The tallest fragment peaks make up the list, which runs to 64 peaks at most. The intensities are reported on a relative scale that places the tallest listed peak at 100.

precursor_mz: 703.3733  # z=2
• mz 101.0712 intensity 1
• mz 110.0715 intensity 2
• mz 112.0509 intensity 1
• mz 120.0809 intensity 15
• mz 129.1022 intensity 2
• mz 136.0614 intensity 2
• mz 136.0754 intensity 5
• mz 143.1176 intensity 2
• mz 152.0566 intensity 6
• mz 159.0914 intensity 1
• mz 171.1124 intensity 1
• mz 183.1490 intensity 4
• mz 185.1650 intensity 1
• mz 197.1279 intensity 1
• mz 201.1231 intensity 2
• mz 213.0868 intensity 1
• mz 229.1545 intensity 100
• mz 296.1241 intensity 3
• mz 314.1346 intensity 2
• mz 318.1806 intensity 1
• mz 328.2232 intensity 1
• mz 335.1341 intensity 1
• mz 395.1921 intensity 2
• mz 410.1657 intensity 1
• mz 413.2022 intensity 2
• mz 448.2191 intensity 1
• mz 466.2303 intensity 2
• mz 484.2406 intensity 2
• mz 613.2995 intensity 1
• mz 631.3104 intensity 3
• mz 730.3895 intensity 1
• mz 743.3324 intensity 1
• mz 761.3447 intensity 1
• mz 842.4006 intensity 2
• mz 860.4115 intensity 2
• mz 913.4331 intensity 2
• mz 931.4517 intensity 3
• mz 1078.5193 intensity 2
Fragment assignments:
mz,ion
120.0809,Imm-F
136.0754,Imm-Y
143.1176,a2+
171.1124,b2+
197.1279,internal-VP
201.1231,internal-TV
213.0868,internal-PD
229.1545,y2+
296.1241,internal-PDT-H2O
314.1346,internal-PDT
318.1806,internal-VAF
328.2232,y3+
335.1341,internal-GYN
413.2022,internal-PDTV
448.2191,b4+
484.2406,internal-PDTVA
631.3104,internal-PDTVAF
743.3324,b7-H2O+
761.3447,b7+
842.4006,b8-H2O+
860.4115,b8+
913.4331,b9-H2O+
931.4517,b9+
1078.5193,b10+
Candidate: IGYNPDTVAFVPI (almost certain, 99%)
Elemental formula: C67H100N14O19 | Calculated mass: 1404.7289 Da | Error: +2.2 ppm | Source protein: Elongation factor 1-alpha 1 (Eef1a1, P10126) | Position in protein: 181-193 | Species: Mus musculus | Neutral mass: 1404.732 Da | Stretches of unproven order: I1-G2, Y3-N4, P5-T7, P12-I13

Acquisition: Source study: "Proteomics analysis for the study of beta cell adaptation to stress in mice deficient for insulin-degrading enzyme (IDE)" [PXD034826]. Sample source (organism): Mus musculus. The protease here was trypsin. What were the spectra measured on? timsTOF. Fragment m/z values are singly charged equivalents where a charge could be assigned, and as recorded otherwise.